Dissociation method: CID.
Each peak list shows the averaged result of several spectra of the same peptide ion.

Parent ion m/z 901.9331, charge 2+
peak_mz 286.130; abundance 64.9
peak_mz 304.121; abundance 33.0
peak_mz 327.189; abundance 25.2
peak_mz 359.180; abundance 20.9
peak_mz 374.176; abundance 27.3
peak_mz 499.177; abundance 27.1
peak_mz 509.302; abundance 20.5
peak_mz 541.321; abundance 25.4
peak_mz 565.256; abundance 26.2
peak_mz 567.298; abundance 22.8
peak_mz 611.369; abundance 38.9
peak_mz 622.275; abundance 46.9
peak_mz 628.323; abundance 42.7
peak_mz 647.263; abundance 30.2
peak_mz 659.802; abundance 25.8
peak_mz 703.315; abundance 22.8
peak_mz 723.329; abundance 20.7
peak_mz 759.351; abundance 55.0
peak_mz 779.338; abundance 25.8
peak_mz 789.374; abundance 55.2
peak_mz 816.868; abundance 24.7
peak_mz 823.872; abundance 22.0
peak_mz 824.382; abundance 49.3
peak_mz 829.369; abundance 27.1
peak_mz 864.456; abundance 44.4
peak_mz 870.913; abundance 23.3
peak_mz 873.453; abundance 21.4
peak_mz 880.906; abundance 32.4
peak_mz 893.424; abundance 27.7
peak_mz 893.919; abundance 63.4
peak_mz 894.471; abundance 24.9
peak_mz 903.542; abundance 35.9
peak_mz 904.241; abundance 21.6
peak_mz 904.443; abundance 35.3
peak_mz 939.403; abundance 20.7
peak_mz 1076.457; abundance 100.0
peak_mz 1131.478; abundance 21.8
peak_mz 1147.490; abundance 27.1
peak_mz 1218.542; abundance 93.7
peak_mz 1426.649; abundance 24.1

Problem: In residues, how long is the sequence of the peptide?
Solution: Number of residues: 18.

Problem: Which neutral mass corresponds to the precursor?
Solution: The m/z less the proton mass (1.00728), all multiplied by 2, is 1801.852 Da.

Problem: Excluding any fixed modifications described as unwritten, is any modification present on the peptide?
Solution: None.

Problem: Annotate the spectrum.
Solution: b(3)+ = 286.130, y(3)-H2O+ = 359.180, y(5)+ = 565.256, b(6)-H2O+ = 567.298, y(6)+ = 622.275, y(7)+ = 723.329, y(15)++ = 759.351, y(16)++ = 823.872, y(8)+ = 824.382, b(9)+ = 864.456, y(17)++ = 873.453, prec-NH3++ = 893.424, y(9)+ = 939.403, y(10)+ = 1076.457, y(11)+ = 1147.490, y(12)+ = 1218.542, b(15)+ = 1426.649

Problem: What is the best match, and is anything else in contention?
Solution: GVEISVAAHDTTGGMETK, 99%

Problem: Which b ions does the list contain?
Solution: b3, b9 and b15.